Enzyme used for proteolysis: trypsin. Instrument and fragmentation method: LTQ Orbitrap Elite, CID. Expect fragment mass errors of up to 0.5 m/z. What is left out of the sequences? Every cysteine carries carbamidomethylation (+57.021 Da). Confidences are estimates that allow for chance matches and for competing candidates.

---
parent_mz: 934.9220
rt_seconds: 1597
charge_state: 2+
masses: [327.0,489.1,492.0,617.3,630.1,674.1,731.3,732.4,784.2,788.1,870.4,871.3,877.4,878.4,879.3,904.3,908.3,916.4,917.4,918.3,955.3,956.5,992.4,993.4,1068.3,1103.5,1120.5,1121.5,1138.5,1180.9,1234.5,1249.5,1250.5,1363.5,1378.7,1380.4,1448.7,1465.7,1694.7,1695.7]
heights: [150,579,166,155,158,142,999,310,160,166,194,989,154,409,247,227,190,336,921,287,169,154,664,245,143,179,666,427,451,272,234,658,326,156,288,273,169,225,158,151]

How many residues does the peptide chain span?
Its length is 16 residues.

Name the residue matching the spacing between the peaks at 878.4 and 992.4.
The residue mass of asparagine (N) is 114.0, which matches the gap of 114.0.

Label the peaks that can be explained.
y(4)	489.1
y(5)	617.3
y(6)	731.3
y(7)	878.4
y(8)	992.4
y(9)	1120.5
y(10)	1249.5
y(11)	1378.7
y(12)	1465.7
y(13)^2+	784.2
b(8)	877.4
b(10)	1138.5
b(12)	1380.4
y(9)-NH3	1103.5
y(12)-NH3	1448.7
b(11)-H2O	1234.5
b(12)-NH3	1363.5
y(14) or b(15)	1694.7
y(6) isotope	732.4
y(7) isotope	879.3
y(8) isotope	993.4
y(9) isotope	1121.5
y(10) isotope	1250.5

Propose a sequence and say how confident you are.
* SSQTSEEQNFNQSNIR (prob. 0.99)